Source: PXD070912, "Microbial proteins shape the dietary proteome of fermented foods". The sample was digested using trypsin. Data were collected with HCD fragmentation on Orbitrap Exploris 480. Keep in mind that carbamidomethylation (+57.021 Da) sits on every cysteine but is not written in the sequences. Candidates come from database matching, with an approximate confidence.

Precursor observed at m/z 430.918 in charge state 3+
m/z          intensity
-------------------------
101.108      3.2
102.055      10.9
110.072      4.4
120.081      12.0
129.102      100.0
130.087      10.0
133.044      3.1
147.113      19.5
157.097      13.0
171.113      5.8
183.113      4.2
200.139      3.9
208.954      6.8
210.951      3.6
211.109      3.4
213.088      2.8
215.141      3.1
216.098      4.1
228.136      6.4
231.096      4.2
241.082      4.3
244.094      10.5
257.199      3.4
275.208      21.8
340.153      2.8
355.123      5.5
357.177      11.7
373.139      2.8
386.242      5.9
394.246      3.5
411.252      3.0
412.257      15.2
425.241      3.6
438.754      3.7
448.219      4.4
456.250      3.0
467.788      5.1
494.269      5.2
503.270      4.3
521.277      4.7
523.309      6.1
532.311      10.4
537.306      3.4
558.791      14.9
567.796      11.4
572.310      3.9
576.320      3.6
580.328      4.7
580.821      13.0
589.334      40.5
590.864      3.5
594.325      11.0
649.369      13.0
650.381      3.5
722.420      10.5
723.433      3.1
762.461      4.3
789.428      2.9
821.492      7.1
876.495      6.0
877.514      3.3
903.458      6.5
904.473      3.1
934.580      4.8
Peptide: INELVKGFDKK (confidence 0.99)
Matched intensity: 65%; Backbone bonds with an ion: 9 of 10; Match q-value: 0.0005
What each peak is:
- immonium K, 101.11
- immonium E, 102.06
- immonium F, 120.08
- y1-H2O, 129.10
- y1-NH3, 130.09
- y1, 147.11
- a2, 200.14
- b2-NH3, 211.11
- int(NE-CO), 216.10
- b2, 228.14
- int(NE), 244.09
- y2-H2O, 257.20
- y2, 275.21
- b3-NH3, 340.15
- b3, 357.18
- y7^2+, 411.25
- precursor-NH3^3+, 425.24
- int(KGFD), 448.22
- y8^2+, 467.79
- y9-H2O^2+, 523.31
- y9^2+, 532.31
- y4, 537.31
- y5-H2O, 576.32
- y10-H2O^2+, 580.33
- y10-NH3^2+, 580.82
- y10^2+, 589.33
- y5, 594.33
- y6, 722.42
- y7, 821.49
- y8, 934.58